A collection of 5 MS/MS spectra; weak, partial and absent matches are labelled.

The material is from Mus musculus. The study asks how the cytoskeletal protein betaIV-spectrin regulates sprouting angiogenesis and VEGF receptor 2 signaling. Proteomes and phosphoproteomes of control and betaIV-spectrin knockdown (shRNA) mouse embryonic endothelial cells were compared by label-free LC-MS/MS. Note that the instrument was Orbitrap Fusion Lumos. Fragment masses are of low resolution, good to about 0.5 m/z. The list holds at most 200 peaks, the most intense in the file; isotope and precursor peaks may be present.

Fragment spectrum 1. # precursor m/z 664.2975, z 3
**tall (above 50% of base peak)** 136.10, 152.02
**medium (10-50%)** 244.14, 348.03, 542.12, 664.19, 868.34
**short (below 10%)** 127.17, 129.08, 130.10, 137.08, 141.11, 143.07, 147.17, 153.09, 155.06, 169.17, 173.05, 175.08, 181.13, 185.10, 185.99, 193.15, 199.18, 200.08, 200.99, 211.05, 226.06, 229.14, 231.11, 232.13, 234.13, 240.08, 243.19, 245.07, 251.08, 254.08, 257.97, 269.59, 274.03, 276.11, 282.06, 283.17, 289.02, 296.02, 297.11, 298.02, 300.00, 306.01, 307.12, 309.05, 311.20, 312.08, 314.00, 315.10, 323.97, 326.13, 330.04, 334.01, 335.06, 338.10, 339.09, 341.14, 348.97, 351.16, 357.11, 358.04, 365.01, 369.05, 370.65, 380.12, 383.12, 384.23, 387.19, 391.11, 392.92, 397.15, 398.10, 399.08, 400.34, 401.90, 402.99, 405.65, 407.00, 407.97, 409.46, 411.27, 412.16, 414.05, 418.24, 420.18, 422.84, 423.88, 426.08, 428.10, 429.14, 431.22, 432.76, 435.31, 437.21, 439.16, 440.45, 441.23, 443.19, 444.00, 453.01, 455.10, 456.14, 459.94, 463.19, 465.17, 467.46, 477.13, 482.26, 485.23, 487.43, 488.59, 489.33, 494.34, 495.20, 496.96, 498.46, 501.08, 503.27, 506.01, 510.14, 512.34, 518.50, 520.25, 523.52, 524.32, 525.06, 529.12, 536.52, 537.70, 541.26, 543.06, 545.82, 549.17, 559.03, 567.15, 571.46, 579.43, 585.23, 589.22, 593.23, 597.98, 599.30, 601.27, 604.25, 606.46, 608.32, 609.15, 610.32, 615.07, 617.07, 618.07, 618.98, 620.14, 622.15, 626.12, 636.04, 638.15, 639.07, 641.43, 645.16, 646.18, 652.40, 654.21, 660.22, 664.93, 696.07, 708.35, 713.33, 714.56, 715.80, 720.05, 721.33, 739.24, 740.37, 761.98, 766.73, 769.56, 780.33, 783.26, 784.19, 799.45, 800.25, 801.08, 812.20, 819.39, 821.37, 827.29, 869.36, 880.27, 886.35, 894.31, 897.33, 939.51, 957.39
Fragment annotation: nothing assigned
Peptide matches: unidentified

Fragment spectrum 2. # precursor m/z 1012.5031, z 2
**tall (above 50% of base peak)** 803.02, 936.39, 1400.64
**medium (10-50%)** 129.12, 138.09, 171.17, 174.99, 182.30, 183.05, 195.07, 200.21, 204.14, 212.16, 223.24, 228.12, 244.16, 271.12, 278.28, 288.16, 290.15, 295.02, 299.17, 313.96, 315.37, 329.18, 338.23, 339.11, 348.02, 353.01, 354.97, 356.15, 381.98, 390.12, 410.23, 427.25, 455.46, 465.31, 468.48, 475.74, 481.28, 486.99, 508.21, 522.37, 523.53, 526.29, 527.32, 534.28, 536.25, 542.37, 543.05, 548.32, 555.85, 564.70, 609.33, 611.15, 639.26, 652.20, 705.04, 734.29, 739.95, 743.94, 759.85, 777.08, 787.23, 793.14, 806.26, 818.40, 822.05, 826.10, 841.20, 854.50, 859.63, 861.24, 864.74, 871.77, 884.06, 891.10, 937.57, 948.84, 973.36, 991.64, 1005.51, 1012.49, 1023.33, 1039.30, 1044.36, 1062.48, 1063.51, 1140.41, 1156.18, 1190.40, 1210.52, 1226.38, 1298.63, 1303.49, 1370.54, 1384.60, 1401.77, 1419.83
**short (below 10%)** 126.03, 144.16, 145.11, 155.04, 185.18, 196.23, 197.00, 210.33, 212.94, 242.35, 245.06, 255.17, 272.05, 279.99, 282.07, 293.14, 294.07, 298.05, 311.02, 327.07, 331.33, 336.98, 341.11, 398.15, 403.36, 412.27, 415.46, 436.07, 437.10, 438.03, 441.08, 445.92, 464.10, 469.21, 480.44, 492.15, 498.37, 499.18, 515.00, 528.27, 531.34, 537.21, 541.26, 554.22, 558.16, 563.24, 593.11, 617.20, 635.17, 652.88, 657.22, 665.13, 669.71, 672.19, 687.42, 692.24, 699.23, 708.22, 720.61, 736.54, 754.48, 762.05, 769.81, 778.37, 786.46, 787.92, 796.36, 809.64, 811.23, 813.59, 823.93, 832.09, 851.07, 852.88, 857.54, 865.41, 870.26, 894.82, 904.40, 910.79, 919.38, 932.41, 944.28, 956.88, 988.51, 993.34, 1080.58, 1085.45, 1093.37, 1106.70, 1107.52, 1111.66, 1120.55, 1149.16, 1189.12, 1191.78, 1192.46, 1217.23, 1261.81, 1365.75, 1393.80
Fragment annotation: 174.99 y1; 290.15 y2; 542.37 y4; 936.39 y8; 948.84 y17²⁺; 228.12 b2; 356.15 b3; 455.46 b4; 526.29 b5; 919.38 y8-NH3; 1005.51 y9-H3PO4; 1085.45 y9-H2O; 1062.48 y10-H3PO4; 1400.64 y13-H3PO4; 338.23 b3-H2O; 339.11 b3-NH3; 508.21 b5-H2O; 904.40 b9-NH3; 200.21 a2; 427.25 a4; 498.37 a5; 937.57 y8 iso1; 1063.51 y10-H3PO4 iso1
Peptide matches:
#1 KVQVAPLQGS[Phospho]PPLSHDDR, probability 0.95
#2 KVQVAPLQGSPPLS[Phospho]HDDR, probability 0.05
Formula: C84H139N26O30P | Theoretical neutral mass: 2022.9888 Da

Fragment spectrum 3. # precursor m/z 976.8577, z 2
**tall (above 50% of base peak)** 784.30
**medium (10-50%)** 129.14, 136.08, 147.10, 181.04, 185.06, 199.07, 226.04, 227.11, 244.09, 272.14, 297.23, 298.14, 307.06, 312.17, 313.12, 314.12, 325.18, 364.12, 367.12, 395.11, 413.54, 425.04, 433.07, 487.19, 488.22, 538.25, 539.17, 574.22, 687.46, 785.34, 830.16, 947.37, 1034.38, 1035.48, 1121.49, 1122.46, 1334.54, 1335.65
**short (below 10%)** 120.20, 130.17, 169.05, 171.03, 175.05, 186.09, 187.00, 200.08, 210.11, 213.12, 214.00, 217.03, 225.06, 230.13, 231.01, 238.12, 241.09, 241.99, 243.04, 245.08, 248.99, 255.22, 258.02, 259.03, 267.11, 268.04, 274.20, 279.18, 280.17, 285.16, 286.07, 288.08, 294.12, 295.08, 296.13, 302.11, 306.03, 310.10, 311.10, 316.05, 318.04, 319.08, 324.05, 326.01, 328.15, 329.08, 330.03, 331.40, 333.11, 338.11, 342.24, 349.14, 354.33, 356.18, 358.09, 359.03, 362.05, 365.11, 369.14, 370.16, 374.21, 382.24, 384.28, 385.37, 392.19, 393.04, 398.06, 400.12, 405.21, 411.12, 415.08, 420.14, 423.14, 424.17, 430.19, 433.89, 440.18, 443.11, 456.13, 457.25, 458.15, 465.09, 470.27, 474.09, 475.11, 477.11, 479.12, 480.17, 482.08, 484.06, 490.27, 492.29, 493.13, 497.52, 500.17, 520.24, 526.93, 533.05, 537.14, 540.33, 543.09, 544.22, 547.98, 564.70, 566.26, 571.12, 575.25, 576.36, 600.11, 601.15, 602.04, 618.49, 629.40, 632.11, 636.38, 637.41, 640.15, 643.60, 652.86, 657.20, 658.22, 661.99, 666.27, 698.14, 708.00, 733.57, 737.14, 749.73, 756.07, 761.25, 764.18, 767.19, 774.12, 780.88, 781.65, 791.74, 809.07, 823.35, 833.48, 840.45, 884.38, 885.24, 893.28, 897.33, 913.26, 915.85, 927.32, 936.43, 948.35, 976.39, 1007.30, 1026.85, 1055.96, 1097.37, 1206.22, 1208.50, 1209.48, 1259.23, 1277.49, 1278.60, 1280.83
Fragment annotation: 175.05 y1; 272.14 y2; 329.08 y3; 400.12 y4; 487.19 y5; 574.22 y6; 784.30 y8; 947.37 y9; 1034.38 y10; 1121.49 y11; 1208.50 y12; 311.10 y3-H2O; 1277.49 y13-H3PO4; 1334.54 y14-H3PO4; 324.05 b3-H3PO4; 423.14 b4-H3PO4; 136.08 imm. Y; 575.25 y6 iso1; 785.34 y8 iso1; 948.35 y9 iso1; 1035.48 y10 iso1; 1122.46 y11 iso1; 1209.48 y12 iso1; 1278.60 y13-H3PO4 iso1; 1335.65 y14-H3PO4 iso1
Peptide matches:
#1 S[Phospho]SS[Phospho]VGS[Phospho]SSSYPISSAGPR, probability 0.25
#2 S[Phospho]S[Phospho]SVGS[Phospho]SSSYPISSAGPR, probability 0.25
#3 SS[Phospho]S[Phospho]VGS[Phospho]SSSYPISSAGPR, probability 0.25
#4 S[Phospho]SS[Phospho]VGSS[Phospho]SSYPISSAGPR, probability 0.05
#5 something unlisted, probability 0.20

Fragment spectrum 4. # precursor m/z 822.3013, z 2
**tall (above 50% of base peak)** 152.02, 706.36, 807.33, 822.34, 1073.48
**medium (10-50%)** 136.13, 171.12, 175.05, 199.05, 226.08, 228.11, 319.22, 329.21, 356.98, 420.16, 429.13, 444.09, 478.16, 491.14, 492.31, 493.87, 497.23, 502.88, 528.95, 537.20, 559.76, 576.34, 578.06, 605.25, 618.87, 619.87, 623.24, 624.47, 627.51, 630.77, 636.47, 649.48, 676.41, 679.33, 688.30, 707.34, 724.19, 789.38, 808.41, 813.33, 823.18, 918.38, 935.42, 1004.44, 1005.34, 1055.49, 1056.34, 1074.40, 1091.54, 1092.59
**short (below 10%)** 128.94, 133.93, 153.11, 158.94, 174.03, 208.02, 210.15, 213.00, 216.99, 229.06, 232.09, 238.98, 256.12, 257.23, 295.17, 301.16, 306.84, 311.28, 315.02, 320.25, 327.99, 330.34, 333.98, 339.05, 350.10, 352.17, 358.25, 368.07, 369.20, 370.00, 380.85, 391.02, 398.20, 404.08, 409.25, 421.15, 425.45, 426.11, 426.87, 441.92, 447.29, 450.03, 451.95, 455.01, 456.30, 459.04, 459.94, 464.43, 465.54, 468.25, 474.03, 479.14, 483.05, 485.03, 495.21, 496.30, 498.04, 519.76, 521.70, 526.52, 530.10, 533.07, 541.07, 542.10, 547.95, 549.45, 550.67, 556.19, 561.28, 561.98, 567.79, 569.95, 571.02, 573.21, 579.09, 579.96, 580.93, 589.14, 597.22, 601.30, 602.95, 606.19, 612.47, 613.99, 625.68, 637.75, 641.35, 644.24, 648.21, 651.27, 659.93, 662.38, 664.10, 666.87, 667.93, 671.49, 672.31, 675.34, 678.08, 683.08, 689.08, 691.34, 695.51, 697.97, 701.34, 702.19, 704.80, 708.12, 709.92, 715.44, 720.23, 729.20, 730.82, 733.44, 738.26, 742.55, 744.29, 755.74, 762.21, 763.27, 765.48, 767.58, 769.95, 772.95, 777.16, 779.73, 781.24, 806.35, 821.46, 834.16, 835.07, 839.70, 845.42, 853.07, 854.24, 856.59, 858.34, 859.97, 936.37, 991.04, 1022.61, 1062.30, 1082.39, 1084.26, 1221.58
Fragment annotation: 175.05 y1; 232.09 y2; 319.22 y3; 420.16 y4; 491.14 y5; 578.06 y6; 706.36 y8; 807.33 y9; 935.42 y10; 158.94 b2; 455.01 b4; 688.30 y8-H2O; 918.38 y10-NH3; 1004.44 y11-H3PO4; 1091.54 y12-H3PO4; 228.11 b3-H3PO4; 356.98 b4-H3PO4; 444.09 b5-H3PO4; 813.33 precursor-H2O²⁺; 421.15 y4 iso1; 579.09 y6 iso1; 707.34 y8 iso1; 808.41 y9 iso1; 936.37 y10 iso1; 1005.34 y11-H3PO4 iso1; 1092.59 y12-H3PO4 iso1
Peptide matches:
#1 TGS[Phospho]ESS[Phospho]QTGASATSGR, probability 0.45
#2 TGSES[Phospho]S[Phospho]QTGASATSGR, probability 0.30
#3 T[Phospho]GSESS[Phospho]QTGASATSGR, probability 0.15

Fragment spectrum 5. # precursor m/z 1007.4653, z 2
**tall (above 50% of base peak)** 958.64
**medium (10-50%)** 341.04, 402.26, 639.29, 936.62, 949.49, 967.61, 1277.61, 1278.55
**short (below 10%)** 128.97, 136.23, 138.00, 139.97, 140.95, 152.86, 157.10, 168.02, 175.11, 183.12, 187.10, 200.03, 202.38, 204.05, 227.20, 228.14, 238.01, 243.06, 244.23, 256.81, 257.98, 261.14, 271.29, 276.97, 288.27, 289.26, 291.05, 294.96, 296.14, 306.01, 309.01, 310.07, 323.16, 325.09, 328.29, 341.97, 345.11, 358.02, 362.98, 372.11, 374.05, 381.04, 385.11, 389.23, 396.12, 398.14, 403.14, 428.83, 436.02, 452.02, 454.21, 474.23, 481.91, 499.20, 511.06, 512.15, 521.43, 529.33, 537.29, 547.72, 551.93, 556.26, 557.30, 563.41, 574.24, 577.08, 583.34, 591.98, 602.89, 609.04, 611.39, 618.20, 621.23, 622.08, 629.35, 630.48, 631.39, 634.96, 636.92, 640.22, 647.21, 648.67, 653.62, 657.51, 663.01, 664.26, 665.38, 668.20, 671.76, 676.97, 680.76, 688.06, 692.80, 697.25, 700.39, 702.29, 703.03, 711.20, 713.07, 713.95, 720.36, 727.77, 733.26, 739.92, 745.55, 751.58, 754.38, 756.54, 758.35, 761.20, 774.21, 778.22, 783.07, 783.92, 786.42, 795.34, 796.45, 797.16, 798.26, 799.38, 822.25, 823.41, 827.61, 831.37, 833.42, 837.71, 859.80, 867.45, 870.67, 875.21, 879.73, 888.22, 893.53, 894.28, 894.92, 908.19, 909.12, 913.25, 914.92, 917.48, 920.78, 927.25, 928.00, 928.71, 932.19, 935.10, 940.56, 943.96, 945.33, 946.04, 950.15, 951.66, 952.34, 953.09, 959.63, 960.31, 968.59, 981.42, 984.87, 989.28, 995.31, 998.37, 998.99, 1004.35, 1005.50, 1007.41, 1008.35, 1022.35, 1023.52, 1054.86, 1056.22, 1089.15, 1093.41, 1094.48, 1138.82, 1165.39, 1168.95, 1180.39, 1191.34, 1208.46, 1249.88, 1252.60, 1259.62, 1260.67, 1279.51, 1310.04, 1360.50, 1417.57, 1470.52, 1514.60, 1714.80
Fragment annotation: 175.11 y1; 751.58 y7; 893.53 y9; 1022.35 y10; 1260.67 y12; 402.26 b4; 556.26 b6; 657.51 b7; 271.29 y2-NH3; 372.11 y3-NH3; 1259.62 y13-H3PO4; 680.76 y14-H3PO4²⁺; 1417.57 y15-H3PO4; 639.29 b7-H2O; 894.28 b10-H3PO4; 1023.52 b11-H3PO4; 1094.48 b12-H3PO4; 583.34 b13-H3PO4²⁺; 629.35 a7; 958.64 precursor-H3PO4²⁺; 403.14 b4 iso1; 557.30 b6 iso1
Peptide matches:
#1 GTSRPGTPS[Phospho]AEAASTSSTLR, probability 0.75
#2 GTSRPGT[Phospho]PSAEAASTSSTLR, probability 0.20